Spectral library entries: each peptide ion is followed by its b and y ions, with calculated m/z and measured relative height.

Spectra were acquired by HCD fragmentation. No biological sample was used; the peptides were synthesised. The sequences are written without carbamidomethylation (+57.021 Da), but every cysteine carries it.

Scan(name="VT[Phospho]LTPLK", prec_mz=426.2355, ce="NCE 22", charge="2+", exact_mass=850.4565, mz=[147.113,260.197,281.090,357.250,394.174,458.297,495.221,571.381,592.274,705.358,752.395], i=[31,3,32,71,2,51,14,100,1,3,59], ion=["y1","y2","b2","y3","b3","y4","b4","y5","b5","b6","y6"])

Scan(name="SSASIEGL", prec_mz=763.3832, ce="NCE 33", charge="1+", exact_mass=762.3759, mz=[132.102,175.071,189.123,246.108,318.166,333.140,431.250,446.225], i=[24,37,11,47,18,100,8,21], ion=["y1","b2","y2","b3","y3","b4","y4","b5"])

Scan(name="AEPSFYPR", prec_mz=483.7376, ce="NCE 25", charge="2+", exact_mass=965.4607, mz=[201.087,272.172,383.698,435.235,582.303,669.336,766.388], i=[10,1,100,3,6,8,27], ion=["b2","y2","y6(2+)","y3","y4","y5","y6"])

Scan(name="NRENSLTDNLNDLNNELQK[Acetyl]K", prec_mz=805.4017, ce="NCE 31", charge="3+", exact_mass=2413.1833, mz=[147.113,271.151,317.218,408.204,445.277,514.237,522.739,558.361,579.281,601.269,687.404,693.816,714.353,801.446,815.401,915.489,930.428,1028.573,1044.470,1143.600,1157.555,1257.643,1271.597,1386.624], i=[43,6,67,8,33,23,15,44,39,34,26,15,74,34,37,66,81,23,100,35,28,48,14,18], ion=["y1","b2","y2","b7(2+)","y3","b4","b9(2+)","y4","b10(2+)","b5","y5","b12(2+)","b6","y6","b7","y7","b8","y8","b9","y9","b10","y10","b11","b12"])

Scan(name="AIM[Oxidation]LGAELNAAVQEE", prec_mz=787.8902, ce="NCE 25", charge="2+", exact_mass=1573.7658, mz=[148.060,277.103,332.164,405.162,445.248,502.269,504.230,573.307,702.349,815.433,929.476,1000.513,1071.550,1170.619,1298.677], i=[78,55,51,100,23,22,24,33,62,33,32,58,87,47,19], ion=["y1","y2","b3","y3","b4","b5","y4","b6","b7","b8","b9","b10","b11","b12","b13"])

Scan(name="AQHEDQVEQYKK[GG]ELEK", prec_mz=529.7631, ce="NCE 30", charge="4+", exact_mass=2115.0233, mz=[147.113,200.103,276.155,291.119,337.162,355.149,389.239,404.683,444.761,466.204,518.282,526.293,581.231,590.322,614.299,639.650,654.843,704.378,709.290,760.420,768.407,808.358,888.515,890.442,1051.578], i=[66,11,30,26,25,18,25,4,17,22,25,42,52,20,5,13,96,45,100,61,4,16,27,7,21], ion=["y1","b2","y2","b5(2+)","b3","b6(2+)","y3","b7(2+)","y6(2+)","b4","y4","y7(2+)","b5","y8(2+)","b14(3+)","y14(3+)","y9(2+)","y10(2+)","b6","y5","y11(2+)","b7","y6","y13(2+)","y7"])